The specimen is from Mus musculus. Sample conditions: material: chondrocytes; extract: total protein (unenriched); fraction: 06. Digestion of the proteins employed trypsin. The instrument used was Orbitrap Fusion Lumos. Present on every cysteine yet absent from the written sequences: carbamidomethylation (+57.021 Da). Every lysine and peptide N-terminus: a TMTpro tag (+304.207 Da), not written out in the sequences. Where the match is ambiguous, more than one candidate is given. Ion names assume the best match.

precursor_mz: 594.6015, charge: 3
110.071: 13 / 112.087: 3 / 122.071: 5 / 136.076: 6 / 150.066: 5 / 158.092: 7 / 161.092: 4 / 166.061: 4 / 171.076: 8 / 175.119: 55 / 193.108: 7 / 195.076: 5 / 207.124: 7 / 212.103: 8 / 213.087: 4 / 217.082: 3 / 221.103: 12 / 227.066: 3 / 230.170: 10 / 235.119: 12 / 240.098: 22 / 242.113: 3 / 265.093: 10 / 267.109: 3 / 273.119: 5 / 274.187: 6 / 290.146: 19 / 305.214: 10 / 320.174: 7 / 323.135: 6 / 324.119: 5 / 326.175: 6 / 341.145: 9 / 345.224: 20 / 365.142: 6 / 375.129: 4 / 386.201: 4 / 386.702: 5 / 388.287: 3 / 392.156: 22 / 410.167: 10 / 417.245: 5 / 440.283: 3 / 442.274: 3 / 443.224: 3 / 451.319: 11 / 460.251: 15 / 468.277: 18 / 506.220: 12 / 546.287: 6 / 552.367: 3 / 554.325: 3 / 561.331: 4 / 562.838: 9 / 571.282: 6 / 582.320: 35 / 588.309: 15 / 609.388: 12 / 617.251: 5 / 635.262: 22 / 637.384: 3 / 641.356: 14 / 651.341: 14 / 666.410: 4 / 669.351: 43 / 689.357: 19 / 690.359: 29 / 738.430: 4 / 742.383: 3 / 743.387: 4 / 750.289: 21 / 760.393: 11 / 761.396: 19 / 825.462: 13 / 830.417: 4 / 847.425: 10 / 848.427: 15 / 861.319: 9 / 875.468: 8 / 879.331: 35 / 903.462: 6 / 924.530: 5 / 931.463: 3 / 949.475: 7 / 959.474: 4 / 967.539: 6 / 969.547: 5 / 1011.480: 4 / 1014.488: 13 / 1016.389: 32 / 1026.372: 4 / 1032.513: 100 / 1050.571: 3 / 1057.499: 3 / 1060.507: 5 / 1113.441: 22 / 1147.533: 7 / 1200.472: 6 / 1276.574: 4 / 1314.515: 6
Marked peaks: y1 +R = 175.119, y2 +D = 290.146, y4 +SE = 506.220, y5 +E = 635.262, y6 +D = 750.289, y7 +E = 879.331, y8 +H = 1016.389, y9 +P = 1113.441, y10 +S = 1200.472, y11 +N = 1314.515, b1 +Y = 468.277, b2 +N = 582.320, b3 +S = 669.351, b5 +PH = 903.462, b6 +E = 1032.513, b7 +D = 1147.533, b8 +E = 1276.574, y1-NH3 = 158.092, y2-NH3 = 273.119, y5-H2O = 617.251, y7-H2O = 861.319, b3-H2O = 651.341, b6-H2O = 1014.488, a1 = 440.283, a2 = 554.325, a3 = 641.356, a5 = 875.468, internal-PH-CO = 207.124, internal-ES = 217.082, internal-PH = 235.119, internal-HE = 267.109, imm. H = 110.071, imm. R-NH3 = 112.087, imm. Y = 136.076, tag ion = 305.214
ID: YNSPHEDESEDR
Chance of being right: 0.99
Matched intensity: 54% | Cleavages seen: 10 of 11 | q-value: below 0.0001 | Protein match: T-lymphocyte activation antigen CD80 (Cd80, Q00609) | Location: 56-67 | Protein's organism: Mus musculus | Measured neutral mass: 1780.783 Da | Order not shown by the fragments: S9-E10